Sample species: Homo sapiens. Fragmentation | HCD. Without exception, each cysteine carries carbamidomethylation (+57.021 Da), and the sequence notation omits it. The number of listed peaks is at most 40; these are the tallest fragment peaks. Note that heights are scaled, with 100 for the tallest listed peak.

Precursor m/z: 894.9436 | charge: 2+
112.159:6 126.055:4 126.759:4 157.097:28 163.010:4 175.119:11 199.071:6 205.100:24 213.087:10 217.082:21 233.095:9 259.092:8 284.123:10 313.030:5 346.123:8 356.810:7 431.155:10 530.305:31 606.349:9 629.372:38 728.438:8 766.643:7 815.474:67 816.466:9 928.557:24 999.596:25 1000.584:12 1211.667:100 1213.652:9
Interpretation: TMSEEPDALSVVNQLR, very high
Molecular formula: C74H125N21O28S
Bond coverage: 9 of 15
Taxon: Homo sapiens
Order not fixed by the main ion series: T1-M2, S3-E5, P6-D7, N13-L15
Fragment ions:
112.159 6 none
126.055 4 none
126.759 4 none
157.097 28 none
163.010 4 none
175.119 11 y1
199.071 6 SE-H2O internal
205.100 24 a2
213.087 10 PD internal
217.082 21 SE internal
233.095 9 b2
259.092 8 EE internal
284.123 10 PDA internal
313.030 5 none
346.123 8 SEE internal
356.810 7 none
431.155 10 b4-H2O
530.305 31 y4
606.349 9 none
629.372 38 y5
728.438 8 y6
766.643 7 none
815.474 67 y7
816.466 9 none
928.557 24 y8
999.596 25 y9
1000.584 12 none
1211.667 100 y11
1213.652 9 none